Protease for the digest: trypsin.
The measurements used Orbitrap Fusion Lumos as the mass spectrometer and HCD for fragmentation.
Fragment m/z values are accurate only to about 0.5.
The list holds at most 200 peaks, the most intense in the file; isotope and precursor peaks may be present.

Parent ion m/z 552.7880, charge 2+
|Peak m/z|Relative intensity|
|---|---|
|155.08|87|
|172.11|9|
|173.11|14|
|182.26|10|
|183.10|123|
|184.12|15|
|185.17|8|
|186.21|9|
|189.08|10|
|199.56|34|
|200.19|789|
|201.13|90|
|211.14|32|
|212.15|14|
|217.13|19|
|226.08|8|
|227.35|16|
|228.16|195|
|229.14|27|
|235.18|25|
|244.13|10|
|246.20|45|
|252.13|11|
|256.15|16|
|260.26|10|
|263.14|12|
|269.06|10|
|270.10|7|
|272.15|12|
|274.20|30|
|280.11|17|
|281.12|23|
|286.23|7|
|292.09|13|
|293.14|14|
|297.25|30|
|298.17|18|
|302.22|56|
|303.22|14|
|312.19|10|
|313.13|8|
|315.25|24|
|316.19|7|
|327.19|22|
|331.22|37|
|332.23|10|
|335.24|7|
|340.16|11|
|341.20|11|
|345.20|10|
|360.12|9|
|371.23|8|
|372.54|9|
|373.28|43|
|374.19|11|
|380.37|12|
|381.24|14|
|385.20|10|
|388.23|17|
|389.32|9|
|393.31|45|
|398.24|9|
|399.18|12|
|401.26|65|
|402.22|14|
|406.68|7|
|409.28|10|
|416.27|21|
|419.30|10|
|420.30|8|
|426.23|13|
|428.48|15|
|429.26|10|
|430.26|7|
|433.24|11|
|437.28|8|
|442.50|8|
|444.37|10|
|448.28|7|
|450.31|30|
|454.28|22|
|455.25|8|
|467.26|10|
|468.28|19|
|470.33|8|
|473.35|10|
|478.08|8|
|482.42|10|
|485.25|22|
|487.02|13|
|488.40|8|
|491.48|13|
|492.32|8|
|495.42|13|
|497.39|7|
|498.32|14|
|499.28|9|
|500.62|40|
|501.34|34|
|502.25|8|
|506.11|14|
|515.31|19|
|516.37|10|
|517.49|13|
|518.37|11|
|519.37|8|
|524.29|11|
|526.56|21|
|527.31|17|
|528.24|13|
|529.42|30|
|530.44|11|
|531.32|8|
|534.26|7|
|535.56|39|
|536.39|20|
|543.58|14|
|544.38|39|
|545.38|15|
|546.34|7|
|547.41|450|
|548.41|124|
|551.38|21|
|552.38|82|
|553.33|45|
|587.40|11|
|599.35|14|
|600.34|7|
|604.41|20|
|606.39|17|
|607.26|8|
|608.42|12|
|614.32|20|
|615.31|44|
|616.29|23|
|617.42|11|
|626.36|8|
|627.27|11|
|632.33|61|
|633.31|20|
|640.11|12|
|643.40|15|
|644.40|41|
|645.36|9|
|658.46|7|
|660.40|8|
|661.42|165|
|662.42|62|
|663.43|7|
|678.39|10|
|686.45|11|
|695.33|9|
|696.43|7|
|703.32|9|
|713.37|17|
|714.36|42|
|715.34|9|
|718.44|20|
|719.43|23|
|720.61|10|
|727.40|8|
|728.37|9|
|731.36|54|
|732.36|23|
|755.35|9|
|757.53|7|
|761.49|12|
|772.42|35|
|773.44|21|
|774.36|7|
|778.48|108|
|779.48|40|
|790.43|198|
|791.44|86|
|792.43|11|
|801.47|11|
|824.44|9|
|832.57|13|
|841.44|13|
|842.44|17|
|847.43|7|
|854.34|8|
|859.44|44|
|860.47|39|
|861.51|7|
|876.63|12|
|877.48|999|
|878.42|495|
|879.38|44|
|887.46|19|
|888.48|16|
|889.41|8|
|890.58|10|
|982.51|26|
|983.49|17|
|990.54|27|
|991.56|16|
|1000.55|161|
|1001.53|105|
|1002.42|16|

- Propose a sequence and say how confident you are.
  NLSENPGFVK
ID confidence: near certain, 99%
Lower-ranked matches: -

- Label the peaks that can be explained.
  a2 = 200.19; b2-NH3 = 211.14; b2 = 228.16; y2 = 246.20; y5²⁺ = 274.20; b3-H2O = 297.25; b3 = 315.25; y6²⁺ = 331.22; y3 = 393.31; a4 = 416.27; y4 = 450.31; y5 = 547.41; y5+i = 548.41; y6-NH3 = 644.40; y6-NH3+i = 645.36; y6 = 661.42; y6+i = 662.42; y7-H2O = 772.42; y7 = 790.43; y7+i = 791.44; y8 = 877.48; y8+i = 878.42; y9 = 990.54; y9+i = 991.56

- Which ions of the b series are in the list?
  b2 and b3.

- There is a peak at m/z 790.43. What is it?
  That's y7 at m/z 790.43, in other words the last 7 residues (ENPGFVK), charge 1+.

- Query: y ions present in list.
  y2, y3, y4, y5, y6, y7, y8 and y9.